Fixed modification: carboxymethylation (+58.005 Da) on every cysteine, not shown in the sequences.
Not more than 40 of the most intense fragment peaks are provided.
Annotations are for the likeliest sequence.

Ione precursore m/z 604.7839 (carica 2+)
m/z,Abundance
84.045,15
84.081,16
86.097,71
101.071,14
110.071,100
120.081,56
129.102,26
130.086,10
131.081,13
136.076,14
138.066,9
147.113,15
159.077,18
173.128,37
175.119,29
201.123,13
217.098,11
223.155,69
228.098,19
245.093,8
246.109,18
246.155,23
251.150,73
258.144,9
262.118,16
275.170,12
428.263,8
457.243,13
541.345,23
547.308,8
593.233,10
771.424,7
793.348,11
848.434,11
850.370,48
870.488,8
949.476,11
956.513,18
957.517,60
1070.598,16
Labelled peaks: 175.119 (y1 +R) | 246.155 (y2 +A) | 593.233 (y5 +CAD) | 793.348 (y7 +SL) | 850.370 (y8 +G) | 159.077 (b2 +SA) | 246.109 (b3 +S) | 228.098 (b3-H2O) | 131.081 (a2) | 258.144 (SIG internal) | 86.097 (imm L/I)
Best candidate: SASIGSLCADAR
Assignment confidence: 99%
Modified residues: only the fixed ones
Precursor neutral mass: 1207.553 Da
Peptide ends: one end was not made by the enzyme
Order not fixed by the main ion series: S1-A2, S6-L7, C8-D10

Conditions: Species listed for the study: Callithrix jacchus and Mus musculus. The peptides result from digestion with trypsin. Run on Q Exactive HF-X, fragmented with HCD.